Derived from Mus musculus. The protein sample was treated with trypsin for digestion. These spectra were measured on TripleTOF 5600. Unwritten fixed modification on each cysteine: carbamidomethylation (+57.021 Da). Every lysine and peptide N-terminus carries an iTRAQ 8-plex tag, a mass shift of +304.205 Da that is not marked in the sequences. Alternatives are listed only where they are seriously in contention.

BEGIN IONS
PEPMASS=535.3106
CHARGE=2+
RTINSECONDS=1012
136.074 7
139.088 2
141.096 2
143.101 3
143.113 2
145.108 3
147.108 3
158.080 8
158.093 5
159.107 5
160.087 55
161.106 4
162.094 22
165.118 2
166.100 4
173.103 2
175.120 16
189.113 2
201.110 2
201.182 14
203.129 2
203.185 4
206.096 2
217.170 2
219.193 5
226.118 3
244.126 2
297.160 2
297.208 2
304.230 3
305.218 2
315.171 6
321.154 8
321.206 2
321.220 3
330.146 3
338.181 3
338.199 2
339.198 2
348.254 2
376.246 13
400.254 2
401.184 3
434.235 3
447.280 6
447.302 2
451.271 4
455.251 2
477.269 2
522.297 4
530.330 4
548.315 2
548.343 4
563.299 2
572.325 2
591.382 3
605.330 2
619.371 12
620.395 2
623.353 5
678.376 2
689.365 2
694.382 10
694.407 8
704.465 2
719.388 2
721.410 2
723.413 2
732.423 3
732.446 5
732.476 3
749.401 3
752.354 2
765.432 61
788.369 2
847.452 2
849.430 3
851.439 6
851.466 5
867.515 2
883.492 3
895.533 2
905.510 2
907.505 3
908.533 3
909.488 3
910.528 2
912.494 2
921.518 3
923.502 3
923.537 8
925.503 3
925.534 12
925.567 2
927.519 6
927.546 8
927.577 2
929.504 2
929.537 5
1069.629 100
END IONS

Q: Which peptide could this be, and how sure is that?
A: AATAIYR
Est. probability: 0.90

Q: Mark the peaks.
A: imm Y (136.074) | y1-NH3 (158.093) | y1 (175.120) | y2-NH3 (321.154) | y2 (338.181) | a1 (348.254) | b1 (376.246) | y3-NH3 (434.235) | b2 (447.280) | y3 (451.271) | y4 (522.297) | b3-H2O (530.330) | b3 (548.343) | y5-H2O (605.330) | b4 (619.371) | y5 (623.353) | y6 (694.382) | b5 (732.446) | b6 (895.533) | p (1069.629)

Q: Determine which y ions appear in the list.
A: y1, y2, y3, y4, y5 and y6.